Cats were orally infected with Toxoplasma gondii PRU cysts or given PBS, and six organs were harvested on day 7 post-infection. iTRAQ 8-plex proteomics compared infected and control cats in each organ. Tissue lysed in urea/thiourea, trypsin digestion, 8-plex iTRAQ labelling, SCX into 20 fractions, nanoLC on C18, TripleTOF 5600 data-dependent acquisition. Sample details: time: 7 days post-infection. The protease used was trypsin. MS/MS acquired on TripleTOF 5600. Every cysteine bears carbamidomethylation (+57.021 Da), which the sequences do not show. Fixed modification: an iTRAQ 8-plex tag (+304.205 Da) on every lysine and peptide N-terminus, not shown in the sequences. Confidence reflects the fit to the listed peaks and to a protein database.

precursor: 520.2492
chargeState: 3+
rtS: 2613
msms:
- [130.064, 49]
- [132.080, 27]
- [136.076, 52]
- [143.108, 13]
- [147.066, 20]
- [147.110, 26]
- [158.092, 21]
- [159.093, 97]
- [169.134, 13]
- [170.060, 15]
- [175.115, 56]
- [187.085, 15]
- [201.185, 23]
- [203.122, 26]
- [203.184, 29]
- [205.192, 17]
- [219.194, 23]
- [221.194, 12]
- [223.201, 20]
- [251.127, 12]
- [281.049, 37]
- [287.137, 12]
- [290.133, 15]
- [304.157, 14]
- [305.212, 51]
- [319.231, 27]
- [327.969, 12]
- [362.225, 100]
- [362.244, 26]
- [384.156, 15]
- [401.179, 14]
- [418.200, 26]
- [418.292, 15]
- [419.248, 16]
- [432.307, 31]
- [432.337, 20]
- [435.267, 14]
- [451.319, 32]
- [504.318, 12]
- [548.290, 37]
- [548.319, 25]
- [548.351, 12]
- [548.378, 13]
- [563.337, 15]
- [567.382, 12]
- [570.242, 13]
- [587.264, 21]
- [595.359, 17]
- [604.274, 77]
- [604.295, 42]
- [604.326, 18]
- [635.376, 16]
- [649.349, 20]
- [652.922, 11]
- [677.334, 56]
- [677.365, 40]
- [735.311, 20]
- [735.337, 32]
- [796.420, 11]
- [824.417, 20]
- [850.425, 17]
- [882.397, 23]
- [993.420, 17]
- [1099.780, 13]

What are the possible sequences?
{"GWEFMWNER": "99%"}

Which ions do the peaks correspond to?
* 159.09 = imm(W)
* 604.27 = y4
* 305.21 = intact tag
* 677.37 = b3
* 735.34 = y5
* 418.20 = y3
* 548.32 = b2
* 882.40 = y6
* 158.09 = y1-NH3
* 587.26 = y4-NH3
* 649.35 = a3
* 824.42 = b4
* 993.42 = y7-H2O
* 304.16 = y2
* 401.18 = y3-NH3
* 287.14 = y2-NH3

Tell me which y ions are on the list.
y2, y3, y4, y5 and y6.

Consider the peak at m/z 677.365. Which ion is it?
What appears at m/z 677.365 is b3, namely the first 3 residues (GWE), charge 1+.

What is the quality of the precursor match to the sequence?
The calculated m/z is 520.2520, so the error is -5.4 ppm.

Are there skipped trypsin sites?
None.